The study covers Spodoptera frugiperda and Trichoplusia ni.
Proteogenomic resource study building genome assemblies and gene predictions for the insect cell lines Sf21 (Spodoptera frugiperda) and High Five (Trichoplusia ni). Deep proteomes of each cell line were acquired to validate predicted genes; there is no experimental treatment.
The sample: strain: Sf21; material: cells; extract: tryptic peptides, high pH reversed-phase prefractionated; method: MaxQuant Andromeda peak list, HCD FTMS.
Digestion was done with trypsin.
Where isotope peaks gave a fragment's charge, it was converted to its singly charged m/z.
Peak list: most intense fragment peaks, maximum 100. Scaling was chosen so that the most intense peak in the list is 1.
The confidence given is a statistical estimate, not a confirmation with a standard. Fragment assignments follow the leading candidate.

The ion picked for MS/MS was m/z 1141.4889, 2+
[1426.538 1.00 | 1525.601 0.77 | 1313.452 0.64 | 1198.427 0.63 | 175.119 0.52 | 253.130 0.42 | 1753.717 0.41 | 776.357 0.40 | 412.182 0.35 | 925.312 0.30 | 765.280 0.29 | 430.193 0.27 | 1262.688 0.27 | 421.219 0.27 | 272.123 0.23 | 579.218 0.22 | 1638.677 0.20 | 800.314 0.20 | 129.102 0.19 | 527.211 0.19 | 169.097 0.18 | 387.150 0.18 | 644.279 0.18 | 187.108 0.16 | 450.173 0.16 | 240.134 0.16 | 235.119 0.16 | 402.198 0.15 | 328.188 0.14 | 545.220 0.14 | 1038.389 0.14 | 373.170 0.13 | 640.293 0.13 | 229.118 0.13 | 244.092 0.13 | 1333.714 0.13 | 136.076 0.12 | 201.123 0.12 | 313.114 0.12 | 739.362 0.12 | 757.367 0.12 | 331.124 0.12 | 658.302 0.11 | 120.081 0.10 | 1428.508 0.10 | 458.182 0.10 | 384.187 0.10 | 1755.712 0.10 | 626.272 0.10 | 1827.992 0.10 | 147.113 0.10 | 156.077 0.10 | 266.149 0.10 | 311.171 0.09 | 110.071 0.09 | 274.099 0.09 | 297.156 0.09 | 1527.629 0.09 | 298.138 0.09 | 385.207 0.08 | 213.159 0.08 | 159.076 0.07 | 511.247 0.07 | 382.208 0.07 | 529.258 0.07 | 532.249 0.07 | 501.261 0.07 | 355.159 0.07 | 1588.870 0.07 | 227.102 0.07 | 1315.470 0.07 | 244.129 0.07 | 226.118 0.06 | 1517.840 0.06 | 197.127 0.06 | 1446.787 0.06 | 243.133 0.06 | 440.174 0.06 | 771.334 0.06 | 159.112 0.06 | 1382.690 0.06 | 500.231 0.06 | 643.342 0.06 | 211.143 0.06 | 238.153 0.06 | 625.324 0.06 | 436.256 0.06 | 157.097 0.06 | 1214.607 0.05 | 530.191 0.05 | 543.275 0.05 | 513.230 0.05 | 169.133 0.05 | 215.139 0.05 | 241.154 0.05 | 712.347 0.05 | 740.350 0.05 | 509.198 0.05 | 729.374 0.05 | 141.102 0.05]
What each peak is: internal GV-CO 129.102; internal GV 157.097; internal SA 159.076; a2 159.112; b2-H2O 169.097; y1 175.119; b2 187.108; internal DI-CO 201.123; internal IV 213.159; internal DI 229.118; b3-H2O 240.134; internal ADG 244.092; internal DGV 272.123; internal VDI 328.188; internal SADG 331.124; b4-H2O 355.159; b4 373.170; internal GVDI 385.207; internal DGVD 387.150; a5 402.198; b5-H2O 412.182; b5 430.193; y3 450.173; a6 501.261; b6-H2O 511.247; b6 529.258; y4 579.218; b7-H2O 626.272; b7 644.279; a8 729.374; b8-H2O 739.362; b8 757.367; y6 765.280; y7 925.312; y8 1038.389; y9 1198.427; y10 1313.452; y11 1426.538; y12 1525.601; y13 1638.677; y14 1753.717
ID: VSADGVDIVLDC[+57.0215]LC[+57.0215]GEEC[+57.0215]N[+0.9840]R (99%)
Modifications: carbamidomethylation on C12, carbamidomethylation on C14, carbamidomethylation on C18 and deamidation on N19
Calculated monoisotopic mass: 2280.9661 Da
Intensity explained: 61%
Backbone bonds with an ion: 15 of 19
Observed mass: 2280.963 Da
Stretches of unproven order: V1-S2, A3-D4, G15-E16, C18-N19